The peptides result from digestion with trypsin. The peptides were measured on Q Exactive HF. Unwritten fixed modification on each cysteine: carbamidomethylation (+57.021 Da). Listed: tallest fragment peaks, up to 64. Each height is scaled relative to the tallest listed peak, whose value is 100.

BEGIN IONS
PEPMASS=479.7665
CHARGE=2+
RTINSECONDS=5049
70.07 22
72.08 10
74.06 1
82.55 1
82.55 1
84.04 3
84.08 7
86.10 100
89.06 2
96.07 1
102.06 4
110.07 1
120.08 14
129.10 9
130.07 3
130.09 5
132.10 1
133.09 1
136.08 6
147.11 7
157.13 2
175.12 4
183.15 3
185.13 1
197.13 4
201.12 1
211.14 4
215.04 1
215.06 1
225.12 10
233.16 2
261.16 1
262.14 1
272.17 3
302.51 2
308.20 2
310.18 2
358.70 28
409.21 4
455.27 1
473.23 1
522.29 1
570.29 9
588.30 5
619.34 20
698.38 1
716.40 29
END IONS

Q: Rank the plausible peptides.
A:
1. (ac)-SLPPLFDK | very strong, 99%

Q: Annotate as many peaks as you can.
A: 86.10 [imm L/I], 716.40 [y6], 358.70 [y6++], 70.07 [imm P], 619.34 [y5], 120.08 [imm F], 225.12 [b2-H2O], 570.29 [int. PPLFD], 129.10 [y1-H2O], 84.08 [imm K-NH3], 147.11 [y1], 130.09 [y1-NH3], 102.06 [a1], 211.14 [int. LP], 409.21 [y3], 183.15 [int. LP-CO], 310.18 [y5++], 308.20 [int. LPP], 233.16 [int. LF-CO], 522.29 [y4], 455.27 [int. PPLF], 262.14 [y2], 261.16 [int. LF], 473.23 [int. PLFD], 698.38 [y6-H2O]

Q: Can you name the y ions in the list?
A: y1, y2, y3, y4, y5 and y6.

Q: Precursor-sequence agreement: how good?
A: The m/z should be 479.7658 in theory, so the error is +1.4 ppm.

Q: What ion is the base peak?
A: The ion at m/z 86.10 is imm L/I, corresponding to the immonium ion of leucine or isoleucine.

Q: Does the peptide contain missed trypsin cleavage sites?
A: The peptide contains none.